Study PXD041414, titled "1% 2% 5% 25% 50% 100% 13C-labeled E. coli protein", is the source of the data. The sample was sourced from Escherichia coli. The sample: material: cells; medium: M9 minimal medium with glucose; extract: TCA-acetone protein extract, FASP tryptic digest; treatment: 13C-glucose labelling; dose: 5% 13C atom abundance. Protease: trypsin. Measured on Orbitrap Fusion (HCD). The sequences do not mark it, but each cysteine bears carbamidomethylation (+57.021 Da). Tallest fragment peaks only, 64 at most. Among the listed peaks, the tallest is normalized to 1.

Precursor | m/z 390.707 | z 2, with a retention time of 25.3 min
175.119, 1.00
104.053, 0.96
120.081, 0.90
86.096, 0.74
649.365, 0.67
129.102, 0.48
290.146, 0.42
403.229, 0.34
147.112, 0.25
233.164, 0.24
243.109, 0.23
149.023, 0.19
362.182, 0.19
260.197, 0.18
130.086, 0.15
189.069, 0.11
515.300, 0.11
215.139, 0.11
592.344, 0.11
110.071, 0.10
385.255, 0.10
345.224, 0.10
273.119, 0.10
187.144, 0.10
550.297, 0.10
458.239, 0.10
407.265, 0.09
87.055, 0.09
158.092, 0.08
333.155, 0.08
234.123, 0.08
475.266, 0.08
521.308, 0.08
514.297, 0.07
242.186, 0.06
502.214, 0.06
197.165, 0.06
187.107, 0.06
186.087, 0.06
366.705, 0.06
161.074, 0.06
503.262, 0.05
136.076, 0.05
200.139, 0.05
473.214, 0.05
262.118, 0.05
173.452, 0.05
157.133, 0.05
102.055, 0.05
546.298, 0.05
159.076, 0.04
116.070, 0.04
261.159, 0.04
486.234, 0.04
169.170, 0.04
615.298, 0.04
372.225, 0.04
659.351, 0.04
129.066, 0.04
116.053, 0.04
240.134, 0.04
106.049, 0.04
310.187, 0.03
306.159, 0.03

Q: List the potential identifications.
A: MGANFLK
Estimated confidence: high, 99%

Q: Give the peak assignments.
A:
  86.10 immonium L/I
  87.06 immonium N
  104.05 immonium M
  120.08 immonium F
  129.07 int(GA)
  129.10 y1-H2O
  130.09 y1-NH3
  147.11 y1
  158.09 int(AN-CO)
  161.07 a2
  186.09 int(AN)
  189.07 b2
  234.12 int(NF-CO)
  242.19 y2-H2O
  243.11 int(GAN)
  260.20 y2
  261.16 y4^2
  262.12 int(NF)
  333.16 int(ANF)
  407.27 y3
  521.31 y4
  592.34 y5
  649.37 y6